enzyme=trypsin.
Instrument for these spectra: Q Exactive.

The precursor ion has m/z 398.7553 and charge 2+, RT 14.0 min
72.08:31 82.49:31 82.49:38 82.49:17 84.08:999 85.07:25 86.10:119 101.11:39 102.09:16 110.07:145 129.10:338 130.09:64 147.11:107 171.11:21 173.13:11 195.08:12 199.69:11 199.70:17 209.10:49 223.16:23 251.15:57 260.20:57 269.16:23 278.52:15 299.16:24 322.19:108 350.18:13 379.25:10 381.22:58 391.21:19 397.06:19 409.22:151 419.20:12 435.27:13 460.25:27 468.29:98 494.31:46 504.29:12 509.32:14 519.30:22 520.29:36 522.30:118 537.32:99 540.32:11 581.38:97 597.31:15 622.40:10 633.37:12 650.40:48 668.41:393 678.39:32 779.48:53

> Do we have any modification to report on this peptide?
No, nothing to report.

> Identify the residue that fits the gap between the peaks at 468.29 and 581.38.
Gap: 113.09 | Match: leucine or isoleucine (L/I) | Residue mass: 113.08

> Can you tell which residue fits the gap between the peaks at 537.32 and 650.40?
Observed difference: 113.08. Matching residue: leucine or isoleucine (L/I). Residue mass: 113.08.

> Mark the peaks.
147.11: y1 +K, 260.20: y2 +L, 468.29: y4 +AH, 581.38: y5 +I, 668.41: y6 +S, 537.32: b5, 269.16: b5^2, 650.40: b6 +L, 129.10: y1-H2O, 130.09: y1-NH3, 379.25: y3-H2O, 519.30: b5-H2O, 520.29: b5-NH3, 633.37: b6-NH3, 101.11: a1, 509.32: a5, 622.40: a6, 322.19: internal-IAH, 409.22: internal-SIAH, 435.27: internal-IAHL, 84.08: imm K-NH3, 86.10: imm L/I, 110.07: imm H

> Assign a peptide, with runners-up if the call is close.
KSIAHLK
ID confidence: 99%

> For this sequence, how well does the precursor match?
With a calculated m/z of 398.7556, the error comes to -0.8 ppm.

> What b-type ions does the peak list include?
b5 and b6.

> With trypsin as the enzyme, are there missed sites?
1 altogether: after K1.

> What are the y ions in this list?
y1, y2, y4, y5 and y6.